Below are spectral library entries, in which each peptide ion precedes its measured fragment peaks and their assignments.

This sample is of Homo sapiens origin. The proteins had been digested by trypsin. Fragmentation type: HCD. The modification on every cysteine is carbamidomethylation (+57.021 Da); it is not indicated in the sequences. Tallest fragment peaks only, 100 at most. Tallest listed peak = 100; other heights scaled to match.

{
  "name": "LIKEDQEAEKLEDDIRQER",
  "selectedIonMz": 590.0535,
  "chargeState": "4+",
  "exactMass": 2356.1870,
  "mz": [129.102, 351.206, 199.181, 120.081, 542.269, 171.150, 547.781, 175.119, 130.087, 587.299, 434.754, 147.113, 751.381, 816.413, 595.271, 651.346, 102.056, 101.071, 655.349, 240.133, 627.360, 1001.968, 711.011, 414.209, 431.236, 408.717, 815.908, 871.423, 423.224, 915.488, 952.492, 615.343, 258.144, 879.928, 800.450, 937.441, 715.859, 530.754, 581.288, 197.129, 768.426, 469.264, 514.269, 723.369, 432.221, 466.233, 1028.566, 244.092, 343.172, 195.113, 249.124, 199.144, 373.172, 198.088, 993.457, 701.402, 136.076, 785.456, 172.071, 426.241, 830.354, 951.481, 129.066, 355.125, 227.065, 227.175, 740.439, 635.841, 159.076, 243.109, 601.284, 1043.468, 201.123, 527.282, 1010.480, 286.141, 143.118, 706.345, 348.188, 965.502, 253.167, 580.954, 668.324, 720.845, 558.331, 112.087, 685.835, 705.339, 214.154, 483.265, 110.072, 534.280, 862.918, 222.123, 276.156, 598.806, 533.785, 101.108, 571.297, 311.170],
  "intensity": [100, 80, 34, 30, 23, 18, 17, 15, 14, 13, 13, 12, 11, 11, 11, 11, 11, 10, 10, 10, 9, 9, 9, 9, 9, 9, 8, 8, 7, 7, 7, 7, 7, 6, 6, 6, 6, 6, 6, 5, 5, 5, 5, 5, 5, 5, 4, 4, 4, 4, 4, 4, 4, 4, 4, 4, 4, 4, 2, 2, 2, 2, 2, 2, 2, 2, 2, 2, 2, 2, 2, 2, 2, 2, 2, 2, 2, 2, 2, 2, 2, 2, 2, 2, 2, 2, 2, 2, 2, 2, 2, 2, 2, 2, 2, 2, 2, 2, 2, 2],
  "label": ["", "y5++", "a2", "", "", "", "", "y1", "", "y9++", "", "", "y12++", "y13++ M+1", "", "y10++", "imm. E", "imm. Q", "", "", "", "y16++", "y17+++", "y3-H2O", "", "y6++", "y13++", "y14-NH3++", "", "", "", "", "", "y14++", "", "y15++", "y11++", "y8++", "", "", "", "", "", "", "y3", "y7++", "", "", "", "", "", "", "internal KED", "", "y16-NH3++", "y5", "", "", "", "", "", "", "", "", "", "b2", "", "", "", "", "", "y8-NH3", "", "", "", "", "", "", "", "", "", "", "y16+++", "", "", "imm. R-NH3", "", "", "", "", "", "", "", "", "", "", "", "imm. K", "y4-NH3", ""]
}
Reliability: 99%

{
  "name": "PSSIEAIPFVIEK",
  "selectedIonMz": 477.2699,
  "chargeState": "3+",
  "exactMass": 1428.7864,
  "mz": [732.430, 344.197, 585.289, 366.719, 245.129, 514.252, 389.240, 635.377, 217.134, 488.309, 567.278, 254.114, 276.156, 272.124, 457.282, 557.294, 147.113, 357.214, 385.210, 258.146, 496.240, 429.288, 450.236, 185.092, 129.103, 549.268, 454.193, 468.246, 236.103, 243.134, 339.203, 436.183, 130.087, 383.194, 247.145, 173.129, 314.171, 401.206, 201.124, 539.284, 558.317, 486.256, 418.172, 157.097, 167.082, 312.156, 587.323, 240.135, 472.204, 219.150, 213.160, 330.166, 120.081, 540.268, 201.087, 270.145, 185.165, 280.129, 368.201, 473.247, 342.202, 360.228, 257.629, 456.245, 698.375, 289.152, 428.255, 325.151, 438.236, 427.235, 670.378, 470.227, 522.258, 215.139, 256.130, 316.202, 604.336, 714.420, 298.141, 157.134, 455.229, 343.162, 488.243, 411.226, 155.118, 559.336, 335.693, 365.146, 432.225, 271.141, 293.148, 349.188, 269.150, 385.171, 169.098, 541.301, 202.120, 521.272, 130.050, 244.133],
  "intensity": [100, 62, 59, 58, 51, 29, 29, 28, 28, 27, 25, 23, 16, 15, 14, 13, 13, 13, 12, 12, 10, 9, 9, 8, 8, 8, 7, 7, 7, 7, 6, 6, 6, 6, 6, 6, 6, 5, 5, 5, 4, 4, 4, 4, 4, 4, 4, 4, 4, 4, 4, 4, 4, 3, 3, 3, 3, 3, 3, 3, 3, 3, 3, 3, 3, 3, 3, 2, 2, 2, 2, 2, 2, 2, 2, 2, 2, 2, 2, 2, 2, 2, 2, 2, 2, 2, 1, 1, 1, 1, 1, 1, 1, 1, 1, 1, 1, 1, 1, 1],
  "label": ["y6", "internal PFV", "b6", "y6++", "internal PF", "b5", "y3", "y5", "internal PF-CO", "y4", "b6-H2O", "b3-H2O", "y2", "b3", "internal IPFV", "a6", "y1", "a4", "b4", "y2-H2O", "b5-H2O", "", "", "b2", "y1-H2O", "", "", "", "", "internal IE", "", "", "y1-NH3", "", "internal FV", "internal SI-CO", "internal IEA", "internal SIEA", "internal SI", "", "", "a5", "", "a2", "b2-H2O", "internal SIE-H2O", "", "", "", "internal FV-CO", "internal VI", "internal SIE", "imm. F", "", "internal EA", "", "internal VI-CO", "", "", "", "internal VIE", "internal FVI", "", "", "b7", "", "", "", "", "", "a7", "", "", "internal IE-CO", "", "", "", "y6-H2O", "", "", "", "", "", "internal EAIP", "", "", "", "", "", "", "", "", "", "", "", "", "", "", "", "a3"]
}
Reliability: 99%

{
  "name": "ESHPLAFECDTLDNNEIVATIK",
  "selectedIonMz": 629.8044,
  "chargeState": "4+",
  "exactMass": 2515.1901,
  "mz": [120.081, 531.353, 102.056, 129.102, 635.317, 215.139, 147.113, 644.435, 223.180, 432.283, 136.076, 243.134, 175.120, 617.306, 254.150, 187.145, 336.131, 133.043, 110.072, 354.141, 782.388, 130.086, 546.268, 361.245, 605.325, 159.092, 260.198, 210.026, 276.065, 911.426, 718.409, 367.234, 831.491, 101.071, 272.160, 804.379, 689.359, 564.275, 185.164, 1007.481, 504.122, 593.343, 217.083, 199.181, 690.375, 420.206, 687.388, 414.271, 130.065, 764.375, 861.481, 469.314, 173.128, 201.124, 197.129, 159.076, 377.113, 213.160, 397.139, 129.066, 366.149, 773.477, 251.176, 359.102, 185.055, 230.078, 249.123, 282.181, 178.053, 211.145, 143.118, 227.175, 369.142, 141.066, 942.524, 171.113, 518.274, 1260.674, 244.093, 228.135, 277.119, 607.320, 199.072, 131.082, 299.172, 893.420, 233.165, 318.119, 229.119, 524.205, 531.287, 902.478, 268.166, 226.155, 345.225, 686.383, 183.149, 186.088, 959.557, 187.072],
  "intensity": [100, 56, 45, 41, 35, 35, 34, 34, 32, 32, 32, 32, 29, 28, 27, 24, 24, 24, 23, 21, 21, 20, 20, 19, 19, 18, 18, 17, 16, 15, 14, 14, 13, 13, 13, 12, 12, 12, 11, 11, 11, 11, 11, 11, 11, 11, 11, 11, 11, 10, 10, 10, 10, 10, 10, 10, 10, 10, 10, 9, 9, 9, 9, 9, 9, 9, 9, 9, 9, 8, 8, 8, 8, 8, 8, 8, 8, 8, 8, 8, 8, 7, 7, 7, 7, 7, 7, 7, 7, 7, 7, 7, 7, 7, 7, 7, 7, 6, 6, 6],
  "label": ["imm. F", "y5", "a1", "y1-H2O", "b6", "", "y1", "y6", "", "y4", "", "", "", "b6-H2O", "internal VAT-H2O", "", "b3-H2O", "imm. C(cam)", "imm. H", "b3", "b7", "y1-NH3", "b5-H2O", "y3", "", "", "y2", "", "", "b8", "", "", "", "", "internal VAT", "", "", "b5", "", "", "", "", "b2", "", "", "", "", "y4-H2O", "", "b7-H2O", "", "", "", "", "", "", "internal CDT", "", "", "", "", "y7", "", "internal CDT-H2O", "", "", "", "internal PLA", "", "", "", "", "", "", "", "", "", "", "", "", "", "a6", "b2-H2O", "", "", "b8-H2O", "", "", "", "", "", "", "", "", "", "", "", "", "", ""]
}
Reliability: 99%

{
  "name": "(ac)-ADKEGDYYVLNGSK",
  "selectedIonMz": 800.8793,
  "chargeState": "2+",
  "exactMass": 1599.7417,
  "mz": [1115.544, 129.103, 1244.589, 518.297, 405.212, 226.120, 486.223, 244.131, 943.496, 468.212, 686.845, 291.168, 617.368, 791.877, 780.431, 658.272, 136.077, 744.357, 1058.520, 388.185, 357.179, 234.146, 147.114, 1227.571, 339.169, 1092.557, 1226.588, 543.245, 501.272, 1083.470, 373.173, 692.364, 1021.526, 355.163, 821.334, 984.397, 621.324, 1098.531, 805.445, 793.359, 213.125, 782.420, 803.326, 375.104, 458.225, 195.114, 598.261, 130.087, 640.260, 836.461, 370.175, 1093.576, 970.415, 1196.560, 209.094, 545.227, 783.371, 735.850, 430.197, 786.373, 240.135, 600.341, 1097.524, 923.485, 678.333, 114.056, 711.337, 735.350, 1065.467, 1310.601, 446.141, 926.471, 612.267, 871.354, 1372.691, 343.162, 708.286, 684.311, 628.233, 387.201, 690.279, 956.409, 966.385, 558.350, 500.285, 736.335, 510.176, 229.083, 1197.546, 327.134, 273.157, 447.152, 727.303, 426.204, 482.179, 327.167, 499.180, 228.136, 309.157, 299.141],
  "intensity": [100, 96, 78, 57, 53, 52, 45, 42, 40, 38, 36, 32, 28, 26, 25, 25, 18, 17, 15, 14, 14, 14, 12, 12, 11, 11, 11, 10, 10, 10, 9, 9, 9, 8, 8, 7, 7, 7, 7, 6, 6, 6, 6, 6, 6, 6, 5, 5, 5, 5, 5, 5, 5, 5, 5, 5, 5, 5, 5, 5, 5, 4, 4, 4, 4, 4, 4, 4, 4, 4, 4, 4, 4, 4, 4, 4, 4, 3, 3, 3, 3, 3, 3, 3, 3, 3, 3, 3, 3, 3, 3, 3, 3, 3, 3, 2, 2, 2, 2, 2],
  "label": ["y10", "y1-H2O", "y11", "y5", "y4", "", "b4", "internal DK", "y8", "b4-H2O", "y12++", "y3", "y6", "precursor-H2O++", "y7", "b6", "imm. Y", "y13++", "y9", "y4-NH3", "b3", "y2", "y1", "y11-NH3", "b3-H2O", "", "y11-H2O", "b5", "y5-NH3", "b9", "internal DKE", "", "", "internal DKE-H2O", "b7", "b8", "", "", "", "", "", "", "b7-H2O", "", "a4", "", "", "y1-NH3", "b6-H2O", "", "", "", "", "b10", "", "", "", "y13-NH3++", "internal DKEG", "", "", "y6-NH3", "y10-H2O", "", "y12-NH3++", "b1", "", "y13-H2O++", "b9-H2O", "b11", "", "y8-NH3", "", "", "y12", "", "", "b12++", "", "y4-H2O", "", "a8", "b8-H2O", "", "y5-H2O", "", "", "b2", "", "internal YY", "y3-H2O", "", "", "internal YYV", "", "", "", "internal LN", "", "internal YY-CO"]
}
Reliability: 99%